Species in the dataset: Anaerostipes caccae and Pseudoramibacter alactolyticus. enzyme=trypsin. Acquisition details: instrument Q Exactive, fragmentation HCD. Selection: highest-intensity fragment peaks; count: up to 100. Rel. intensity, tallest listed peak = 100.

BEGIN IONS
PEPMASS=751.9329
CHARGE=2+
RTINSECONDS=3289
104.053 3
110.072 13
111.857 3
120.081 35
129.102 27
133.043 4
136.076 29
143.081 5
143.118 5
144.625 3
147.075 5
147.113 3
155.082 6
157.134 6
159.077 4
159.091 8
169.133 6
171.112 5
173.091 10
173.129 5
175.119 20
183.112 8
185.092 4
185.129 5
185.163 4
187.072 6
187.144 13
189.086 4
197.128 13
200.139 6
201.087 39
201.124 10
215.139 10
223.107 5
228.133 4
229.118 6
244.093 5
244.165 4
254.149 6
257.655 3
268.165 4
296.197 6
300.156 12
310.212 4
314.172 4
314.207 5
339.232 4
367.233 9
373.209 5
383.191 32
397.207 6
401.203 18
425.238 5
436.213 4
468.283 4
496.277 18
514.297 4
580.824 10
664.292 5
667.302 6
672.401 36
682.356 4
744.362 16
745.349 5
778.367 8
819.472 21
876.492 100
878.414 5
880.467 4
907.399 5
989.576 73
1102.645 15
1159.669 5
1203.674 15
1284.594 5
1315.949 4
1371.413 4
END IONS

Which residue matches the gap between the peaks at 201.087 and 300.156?
Observed difference: 99.069. Matching residue: valine (V). Residue mass: 99.068.

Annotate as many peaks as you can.
175.12,y1 +R
672.40,y6
819.47,y7 +F
876.49,y8 +G
989.58,y9 +L
201.09,b2 +AE
300.16,b3 +V
401.20,b4 +T
383.19,b4-H2O
496.28,b5-H2O
173.09,a2
373.21,a4
143.12,internal LG-CO
171.11,internal LG
173.13,internal VT-CO
183.11,internal VT-H2O
187.14,internal TI-CO
189.09,internal TS
197.13,internal TI-H2O
201.12,internal VT
215.14,internal TI
229.12,internal EV
296.20,internal VTI-H2O
314.21,internal VTI
120.08,Imm-F

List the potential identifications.
AEVTILGFPTSVIR
ID confidence: firm, 99%

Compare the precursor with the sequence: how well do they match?
m/z (calc) = 751.9325; error = +0.5 ppm.

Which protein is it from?
Peptidase S24/S26A/S26B/S26C domain-containing protein (HMP0721_0731, E6MFE8, Pseudoramibacter alactolyticus), residues 113 to 126.